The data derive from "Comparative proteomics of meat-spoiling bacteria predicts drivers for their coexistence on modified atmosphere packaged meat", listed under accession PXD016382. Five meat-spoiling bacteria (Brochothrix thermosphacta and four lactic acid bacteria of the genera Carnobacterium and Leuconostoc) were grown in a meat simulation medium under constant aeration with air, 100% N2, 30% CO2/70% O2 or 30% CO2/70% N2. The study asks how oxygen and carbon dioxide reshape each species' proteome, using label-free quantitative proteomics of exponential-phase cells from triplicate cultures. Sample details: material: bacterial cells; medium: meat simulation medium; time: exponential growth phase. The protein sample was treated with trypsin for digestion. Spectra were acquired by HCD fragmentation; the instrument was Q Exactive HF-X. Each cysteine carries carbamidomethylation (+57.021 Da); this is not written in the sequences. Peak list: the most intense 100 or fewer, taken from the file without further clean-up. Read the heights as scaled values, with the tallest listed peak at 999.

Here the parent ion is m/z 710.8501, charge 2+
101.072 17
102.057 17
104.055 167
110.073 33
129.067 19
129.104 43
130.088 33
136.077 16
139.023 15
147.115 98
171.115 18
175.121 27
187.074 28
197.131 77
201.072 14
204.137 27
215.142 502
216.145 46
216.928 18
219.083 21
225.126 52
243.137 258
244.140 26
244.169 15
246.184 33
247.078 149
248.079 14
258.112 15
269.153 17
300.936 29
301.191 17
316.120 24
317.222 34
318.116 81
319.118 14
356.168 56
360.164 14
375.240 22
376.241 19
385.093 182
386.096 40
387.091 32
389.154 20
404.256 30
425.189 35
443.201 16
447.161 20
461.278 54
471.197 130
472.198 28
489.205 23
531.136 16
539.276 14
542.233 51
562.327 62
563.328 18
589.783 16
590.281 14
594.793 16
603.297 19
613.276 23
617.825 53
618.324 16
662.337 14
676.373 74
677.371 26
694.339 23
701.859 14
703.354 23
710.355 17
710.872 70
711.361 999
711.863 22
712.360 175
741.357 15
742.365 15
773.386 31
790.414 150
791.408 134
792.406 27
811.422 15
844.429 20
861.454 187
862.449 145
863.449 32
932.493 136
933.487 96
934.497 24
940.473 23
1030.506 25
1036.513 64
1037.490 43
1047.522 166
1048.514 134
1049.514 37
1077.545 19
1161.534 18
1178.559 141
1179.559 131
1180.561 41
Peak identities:
a2 215.142
b2 243.137
y9 861.454
immonium M 104.055
y11 1047.522
y8 790.414
internal MD 247.078
y12 1178.559
y10 932.493
y12 iso1 1179.559
b4-H2O 471.197
y1 147.115
internal MDA 318.116
y7 676.373
y6 562.327
b3-H2O 356.168
y5 461.278
b2-H2O 225.126
b5-H2O 542.233
a2 iso1 216.145
y1-H2O 129.104
y12 iso2 1180.561
y3 317.222
y1-NH3 130.088
y2 246.184
y8-NH3 773.386
y4 404.256
internal DA 187.074
b4-H2O iso1 472.198
y7 iso1 677.371
b2 iso1 244.140
b4 489.205
b6-H2O 613.276
internal MD-CO 219.083
y9-NH3 844.429
internal MDAA 389.154
y6 iso1 563.328
internal AV 171.115
y12-NH3 1161.534
a1 102.057
y12++ 589.783
internal DAA 258.112
internal IMD 360.164
internal MD iso1 248.079
y12++ iso1 590.281
internal MDA iso1 319.118
Call: EIMDAANNTGSAVK
Match probability: 0.99
Other possibilities: none found
Theoretical neutral mass: 1419.6664 Da
Error: +13.5 ppm
Matched intensity: 52%
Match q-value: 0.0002
Precursor neutral mass: 1419.686 Da